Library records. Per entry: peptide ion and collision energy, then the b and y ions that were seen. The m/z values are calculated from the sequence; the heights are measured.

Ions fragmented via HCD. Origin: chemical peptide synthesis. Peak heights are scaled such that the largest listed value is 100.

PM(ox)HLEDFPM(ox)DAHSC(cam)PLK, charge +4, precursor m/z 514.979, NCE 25
586.265 [100] [y10^2]
370.158 [34] [b6^2]
406.708 [30] [y7^2]
312.644 [29] [b5^2]
391.179 [24] [y10^3]
739.308 [22] [b6]
443.692 [22] [b7^2]
659.800 [20] [y11^2]
147.113 [19] [y1]
717.313 [18] [y12^2]
382.154 [13] [b3]
623.249 [12] [b10^2]
567.555 [11] [b14^3]
537.739 [11] [y9^2]
886.376 [10] [b7]
850.829 [9] [b14^2]
741.371 [7] [y6]
781.834 [7] [y13^2]

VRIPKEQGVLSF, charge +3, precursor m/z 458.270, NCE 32
166.086 [100] [y1]
253.118 [37] [y2]
369.261 [27] [b3]
256.177 [17] [b2]
504.303 [10] [b9^2]
594.409 [10] [b5]
454.769 [9] [b8^2]
723.451 [8] [b6]
426.259 [5] [b7^2]
560.846 [5] [b10^2]
851.510 [5] [b7]
362.229 [5] [b6^2]
908.531 [3] [b8]
466.314 [3] [b4]
604.362 [3] [b11^2]
297.708 [2] [b5^2]
1007.600 [1] [b9]

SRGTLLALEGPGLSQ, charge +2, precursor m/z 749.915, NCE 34
234.108 [100] [y2]
941.541 [95] [b9]
998.563 [72] [b10]
699.415 [58] [b7]
147.076 [57] [y1]
501.267 [53] [y5]
1152.637 [50] [b12]
812.499 [48] [b8]
558.288 [44] [y6]
628.378 [41] [b6]
1265.721 [29] [b13]
515.294 [15] [b5]
1352.753 [14] [b14]
244.140 [6] [b2]
499.785 [6] [b10^2]
347.193 [6] [y3]
471.274 [6] [b9^2]
406.753 [5] [b8^2]
402.210 [5] [b4]
687.331 [5] [y7]
576.822 [4] [b12^2]
350.211 [4] [b7^2]
800.415 [3] [y8]
548.311 [2] [b11^2]
404.214 [2] [y4]
301.162 [2] [b3]
871.452 [1] [y9]
676.880 [1] [b14^2]
1095.616 [1] [b11]

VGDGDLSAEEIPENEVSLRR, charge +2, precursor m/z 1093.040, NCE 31
957.482 [100] [y17^2]
871.458 [88] [y15^2]
1099.585 [17] [y9]
175.119 [16] [y1]
671.360 [9] [y11^2]
1014.995 [8] [y18^2]
606.838 [8] [y10^2]
973.411 [8] [b10]
814.916 [8] [y14^2]
873.490 [7] [y7]
1212.670 [5] [y10]
1086.495 [5] [b11]
630.405 [5] [y5]
771.400 [5] [y13^2]
444.173 [4] [b5]
735.881 [4] [y12^2]
1043.506 [3] [y19^2]
844.368 [3] [b9]
1341.712 [3] [y11]
557.257 [3] [b6]
928.971 [2] [y16^2]
531.336 [2] [y4]
1005.984 [2] [b19^2]
715.326 [2] [b8]
1541.792 [1] [y13]
1628.824 [1] [y14]
759.447 [1] [y6]
644.289 [1] [b7]
1470.755 [1] [y12]
331.220 [1] [y2]
1002.533 [1] [y8]
272.124 [1] [b3]
444.304 [1] [y3]
1555.676 [1] [b15]
329.146 [1] [b4]
1312.590 [1] [b13]

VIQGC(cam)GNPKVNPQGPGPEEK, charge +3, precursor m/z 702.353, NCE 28
882.920 [100] [y17^2]
946.950 [82] [y18^2]
938.458 [73] [y9]
713.346 [34] [y7]
213.160 [28] [b2]
854.410 [19] [y16^2]
688.862 [16] [y13^2]
774.394 [16] [y15^2]
656.325 [15] [y6]
469.733 [15] [y9^2]
341.218 [14] [b3]
1052.501 [8] [y10]
526.754 [4] [y10^2]
502.251 [4] [y4]
729.335 [4] [b7]
398.240 [3] [b4]
147.113 [3] [y1]
276.155 [2] [y2]

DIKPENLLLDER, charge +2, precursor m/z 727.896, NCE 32
1098.579 [100] [y9]
304.162 [29] [y2]
613.841 [21] [y10^2]
549.793 [10] [y9^2]
872.484 [6] [y7]
1001.526 [5] [y8]
645.357 [5] [y5]
175.119 [5] [y1]
532.273 [3] [y4]
1226.674 [3] [y10]
923.520 [3] [b8]
670.383 [3] [y11^2]
758.441 [3] [y6]
419.188 [2] [y3]
1151.631 [2] [b10]
229.118 [2] [b2]
357.213 [1] [b3]
1036.604 [1] [b9]
810.436 [1] [b7]
583.309 [1] [b5]
697.352 [1] [b6]

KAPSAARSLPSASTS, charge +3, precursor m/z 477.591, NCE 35
106.050 [100] [y1]
441.761 [65] [b9^2]
207.098 [63] [y2]
533.804 [62] [b11^2]
569.322 [52] [b12^2]
200.139 [41] [b2]
612.838 [33] [b13^2]
882.516 [12] [b9]
490.288 [10] [b10^2]
294.130 [7] [y3]
549.251 [6] [y6]
663.362 [5] [b14^2]
769.432 [4] [b8]
455.261 [4] [b5]
385.219 [4] [b8^2]
228.134 [2] [b5^2]
384.224 [2] [b4]
526.298 [2] [b6]
1137.637 [2] [b12]
297.192 [2] [b3]

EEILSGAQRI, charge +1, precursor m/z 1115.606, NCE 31
857.520 [100] [y8]
984.511 [69] [b9]
986.563 [52] [y9]
372.177 [45] [b3]
259.092 [34] [b2]
744.436 [27] [y7]
544.320 [19] [y5]
631.352 [12] [y6]
416.262 [11] [y3]
700.351 [10] [b7]
288.203 [7] [y2]
485.261 [7] [b4]
828.410 [6] [b8]

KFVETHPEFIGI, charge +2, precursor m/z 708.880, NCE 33
484.745 [100] [b8^2]
558.280 [65] [b9^2]
742.388 [56] [b6]
1115.552 [20] [b9]
675.371 [20] [y6]
189.123 [19] [y2]
276.171 [11] [b2]
968.484 [11] [b8]
132.102 [10] [y1]
1141.589 [9] [y10]
643.332 [7] [b11^2]
375.239 [7] [b3]
371.698 [7] [b6^2]
1228.636 [6] [b10]
614.822 [6] [b10^2]
1288.657 [5] [y11]
605.329 [5] [b5]
1042.520 [5] [y9]
302.207 [5] [y3]
913.478 [4] [y8]
504.282 [4] [b4]
578.318 [3] [y5]
1285.658 [3] [b11]
449.276 [3] [y4]
839.441 [2] [b7]

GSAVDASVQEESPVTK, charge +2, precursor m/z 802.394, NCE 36
444.282 [100] [y4]
531.314 [46] [y5]
248.160 [39] [y2]
1103.558 [35] [y10]
1289.622 [30] [y12]
917.457 [29] [y8]
789.399 [24] [y7]
1016.526 [21] [y9]
216.098 [20] [b3]
660.356 [19] [y6]
1174.595 [17] [y11]
315.166 [13] [b4]
147.113 [7] [y1]
145.061 [5] [b2]
430.193 [5] [b5]
501.230 [4] [b6]
347.229 [4] [y3]
1388.690 [3] [y13]
588.262 [2] [b7]

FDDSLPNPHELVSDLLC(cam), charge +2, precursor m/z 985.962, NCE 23
840.399 [100] [b15^2]
1393.678 [94] [y12]
896.941 [86] [b16^2]
179.048 [49] [y1]
1364.648 [45] [b12]
292.133 [41] [y2]
1679.791 [39] [b15]
578.246 [34] [b5]
1792.875 [32] [b16]
783.857 [28] [b14^2]
607.276 [18] [y5]
697.343 [18] [y12^2]

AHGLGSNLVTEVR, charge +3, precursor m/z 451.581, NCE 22
504.278 [100] [y4]
637.305 [45] [b7]
750.389 [44] [b8]
603.346 [40] [y5]
403.230 [13] [y3]
375.698 [12] [b8^2]
274.187 [11] [y2]
302.177 [7] [y5^2]
252.642 [6] [y4^2]
319.156 [4] [b7^2]
716.430 [3] [y6]
425.233 [3] [b9^2]
523.262 [3] [b6]
209.103 [2] [b2]
849.458 [2] [b9]
475.756 [2] [b10^2]
436.230 [2] [b5]
175.119 [2] [y1]
379.209 [1] [b4]
266.125 [1] [b3]
459.256 [1] [y8^2]
358.719 [1] [y6^2]

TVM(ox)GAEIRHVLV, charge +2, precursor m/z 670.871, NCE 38
993.584 [100] [y9]
201.123 [55] [b2]
865.525 [38] [y7]
736.483 [27] [y6]
1140.619 [21] [y10]
623.399 [20] [y5]
1011.504 [19] [b9]
936.562 [15] [y8]
231.170 [14] [y2]
506.256 [10] [b9^2]